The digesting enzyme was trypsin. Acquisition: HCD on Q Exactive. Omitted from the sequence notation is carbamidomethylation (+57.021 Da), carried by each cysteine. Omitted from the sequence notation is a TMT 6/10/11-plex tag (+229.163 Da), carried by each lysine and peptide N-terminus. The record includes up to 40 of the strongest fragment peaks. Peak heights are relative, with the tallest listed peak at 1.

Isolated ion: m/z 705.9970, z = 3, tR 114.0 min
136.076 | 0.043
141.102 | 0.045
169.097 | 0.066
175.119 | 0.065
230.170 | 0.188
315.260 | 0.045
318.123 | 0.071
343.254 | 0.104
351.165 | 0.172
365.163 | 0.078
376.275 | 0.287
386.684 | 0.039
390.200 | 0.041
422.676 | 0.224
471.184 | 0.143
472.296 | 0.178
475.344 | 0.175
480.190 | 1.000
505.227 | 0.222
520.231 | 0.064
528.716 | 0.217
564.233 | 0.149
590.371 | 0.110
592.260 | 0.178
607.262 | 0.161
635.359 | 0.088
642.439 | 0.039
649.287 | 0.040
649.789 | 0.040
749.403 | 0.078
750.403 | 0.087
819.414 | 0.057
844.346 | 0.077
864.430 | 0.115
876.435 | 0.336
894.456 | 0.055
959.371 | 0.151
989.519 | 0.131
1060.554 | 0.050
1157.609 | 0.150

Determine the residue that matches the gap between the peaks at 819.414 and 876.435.
The spacing of 57.021 matches glycine (G), whose residue mass is 57.021.

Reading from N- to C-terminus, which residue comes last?
It is arginine (R).

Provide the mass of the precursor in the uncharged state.
2114.969 Da, i.e. (m/z − 1.00728) × 3.

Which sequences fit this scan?
CDSHDDPALGLVSGQCR, firm, 99%

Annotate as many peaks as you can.
ion	m/z
y1 +R	175.119
y4 +GQC	520.231
y5 +S	607.262
y7 +LV	819.414
y8 +G	876.435
y9 +L	989.519
y10 +A	1060.554
y11 +P	1157.609
b1 +C	390.200
b2 +D	505.227
b3 +S	592.260
b4(2+) +H	365.163
b5 +D	844.346
b5(2+)	422.676
b6 +D	959.371
b6(2+)	480.190
b7(2+) +P	528.716
b8(2+) +A	564.233
b10(2+) +LG	649.287
y2-NH3	318.123
b6-H2O(2+)	471.184
internal-PA-CO	141.102
internal-PA	169.097
intact tag	230.170
b10(2+) M+1	649.789

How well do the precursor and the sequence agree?
The expected m/z is 705.9965, making the error +0.7 ppm.